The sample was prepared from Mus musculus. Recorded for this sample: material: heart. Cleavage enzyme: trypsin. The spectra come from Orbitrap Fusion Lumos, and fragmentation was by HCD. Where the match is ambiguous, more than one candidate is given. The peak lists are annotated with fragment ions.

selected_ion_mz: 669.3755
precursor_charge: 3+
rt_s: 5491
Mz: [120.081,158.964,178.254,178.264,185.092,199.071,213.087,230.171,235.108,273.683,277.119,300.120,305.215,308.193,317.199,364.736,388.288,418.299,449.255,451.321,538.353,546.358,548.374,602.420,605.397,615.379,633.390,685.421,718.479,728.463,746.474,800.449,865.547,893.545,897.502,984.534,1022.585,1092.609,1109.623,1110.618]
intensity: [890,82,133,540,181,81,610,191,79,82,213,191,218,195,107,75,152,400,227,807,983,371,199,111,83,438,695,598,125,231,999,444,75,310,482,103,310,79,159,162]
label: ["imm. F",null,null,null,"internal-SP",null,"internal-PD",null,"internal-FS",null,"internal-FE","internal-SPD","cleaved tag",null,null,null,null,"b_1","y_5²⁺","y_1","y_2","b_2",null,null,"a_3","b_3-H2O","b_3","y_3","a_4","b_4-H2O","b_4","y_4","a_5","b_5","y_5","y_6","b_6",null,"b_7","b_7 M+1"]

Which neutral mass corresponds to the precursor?
Neutral mass: 2005.105 Da; formula: (m/z − 1.00728) × 3.

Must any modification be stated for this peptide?
Yes, the following: a TMTpro tag on the N-terminus and a TMTpro tag on K12.

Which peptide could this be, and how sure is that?
1. [+304.2071]-LQSLFESPDFSK[+304.2071]: 0.99

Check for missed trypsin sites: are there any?
No site was missed.

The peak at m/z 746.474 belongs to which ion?
The ion b_4 gives the peak at m/z 746.474; it corresponds to the first 4 residues (LQSL), charge 1+.

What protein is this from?
Pigment epithelium-derived factor (Serpinf1, P97298), residues 333 to 344.